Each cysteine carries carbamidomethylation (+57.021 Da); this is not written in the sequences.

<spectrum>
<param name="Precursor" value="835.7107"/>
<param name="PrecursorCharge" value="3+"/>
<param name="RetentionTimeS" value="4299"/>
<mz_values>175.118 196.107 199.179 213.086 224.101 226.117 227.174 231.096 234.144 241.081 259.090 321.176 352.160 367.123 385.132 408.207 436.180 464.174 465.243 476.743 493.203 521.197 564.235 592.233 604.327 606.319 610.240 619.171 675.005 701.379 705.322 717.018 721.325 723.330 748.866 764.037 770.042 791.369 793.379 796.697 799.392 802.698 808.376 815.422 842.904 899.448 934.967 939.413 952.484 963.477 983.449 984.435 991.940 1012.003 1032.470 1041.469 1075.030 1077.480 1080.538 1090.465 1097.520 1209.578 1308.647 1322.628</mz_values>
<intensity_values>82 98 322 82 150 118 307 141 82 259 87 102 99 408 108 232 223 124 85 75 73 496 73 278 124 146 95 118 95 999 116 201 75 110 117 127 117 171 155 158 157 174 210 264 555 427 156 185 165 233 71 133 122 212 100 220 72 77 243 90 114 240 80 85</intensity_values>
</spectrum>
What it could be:
* EEGS[Phospho]PGALSTSTVEGAHNPPVSSSK	0.99
Theoretical neutral mass: 2504.1068 Da | Error: +1.4 ppm | Bonds covered: 18 of 24 | Protein match: Synergin gamma (Synrg, Q9JKC9) | Location: 812-836 | Species: Rattus norvegicus | Order not fixed by the main ion series: G3-S4, S11-T12, G15-A16, P20-V21, S24-K25
Matched peaks: y7 701.379, y17^2 842.904, y18^2 899.448, y8 815.422, b2-H2O 241.081, y11 1080.538, y12 1209.578, y20^2 963.477, y4 408.207, y21^2 1012.003, y9 952.484, y16^2 799.392, y19^2 934.967, a2 231.096, y6 604.327, b6-H2O 619.171, internal-PGA 226.117, y15^2 748.866, b8-H3PO4 723.330, b4-H3PO4 385.132, y3 321.176, b7-H3PO4 610.240, b2 259.090, y2 234.144, y13 1308.647, y9^2 476.743, y23-H3PO4^2 1075.030

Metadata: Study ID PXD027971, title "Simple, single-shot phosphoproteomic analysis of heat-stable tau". Species listed for the study: Macaca mulatta and Rattus norvegicus. The protein sample was treated with trypsin for digestion. Instrument used: Q Exactive.